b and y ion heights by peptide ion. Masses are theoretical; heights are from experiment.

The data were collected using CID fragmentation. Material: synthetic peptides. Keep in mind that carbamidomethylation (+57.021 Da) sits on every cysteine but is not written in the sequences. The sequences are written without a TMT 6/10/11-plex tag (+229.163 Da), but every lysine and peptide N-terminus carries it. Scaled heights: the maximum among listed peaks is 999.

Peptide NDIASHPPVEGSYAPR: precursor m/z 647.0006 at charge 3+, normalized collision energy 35
434.230	70	b6^2
459.240	60	b2
482.756	20	b7^2
488.248	40	y9^2
536.775	999	y10^2
572.324	30	b3
580.817	20	b9^2
605.304	30	y11^2
730.393	80	b5
740.881	60	y14^2
779.368	30	y7
834.415	20	b14^2
867.452	240	b6
878.437	10	y8
975.489	80	y9
1072.542	90	y10

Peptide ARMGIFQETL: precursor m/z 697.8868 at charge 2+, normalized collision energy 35
233.150	10	y2
301.207	40	b1
362.192	10	y3
453.265	60	b6^2
457.308	30	b2
490.251	20	y4
517.294	150	b7^2
547.787	20	y9^2
581.816	539	b8^2
588.349	40	b3
632.339	999	b9^2
637.319	20	y5
645.370	40	b4
758.454	50	b5
905.523	60	b6
938.465	10	y8
1033.581	60	b7
1094.566	20	y9
1162.624	60	b8

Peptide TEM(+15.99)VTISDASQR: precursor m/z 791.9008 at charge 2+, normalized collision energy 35
303.178	50	y2
331.218	60	b1
332.156	10	y6^2
388.698	10	y7^2
390.210	30	y3
460.260	180	b2
461.247	999	y4
488.757	10	y9^2
576.274	70	y5
607.296	50	b3
663.306	110	y6
706.364	90	b4
776.390	120	y7
807.412	70	b5
877.437	160	y8
920.496	80	b6
976.506	60	y9
1007.528	50	b7
1122.555	509	b8
1123.541	340	y10
1193.592	40	b9
1252.584	40	y11
1280.624	20	b10
1408.683	50	b11

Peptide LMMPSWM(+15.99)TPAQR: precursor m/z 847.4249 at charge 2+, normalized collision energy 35
343.254	333	b1
471.267	166	y4
474.295	833	b2
605.335	999	b3
1089.515	833	y9
1220.555	166	y10
1223.582	166	b8
1351.596	166	y11

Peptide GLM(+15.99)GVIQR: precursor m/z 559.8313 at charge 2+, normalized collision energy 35
175.119	110	y1
258.169	10	y4^2
286.679	110	y5^2
287.192	60	b1
303.178	40	y2
360.197	10	y6^2
400.276	140	b2
416.262	70	y3
515.330	999	y4
547.311	100	b3
572.352	90	y5
604.333	50	b4
703.401	240	b5
719.387	80	y6
816.485	200	b6
832.471	40	y7
944.544	210	b7

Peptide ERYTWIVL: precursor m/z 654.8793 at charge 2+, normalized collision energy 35
231.170	30	y2
359.213	20	b1
390.216	10	b4^2
475.777	80	y7^2
483.256	200	b5^2
515.314	30	b2
530.334	10	y4
539.798	629	b6^2
589.332	999	b7^2
779.425	20	b4
950.546	30	y7
965.504	90	b5
1078.588	200	b6
1177.657	30	b7

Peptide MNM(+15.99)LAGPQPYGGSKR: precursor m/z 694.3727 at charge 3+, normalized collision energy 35
497.288	333	y7^2
609.843	999	y9^2
638.354	666	y10^2
860.954	333	y14^2
863.432	666	b6
993.568	333	y7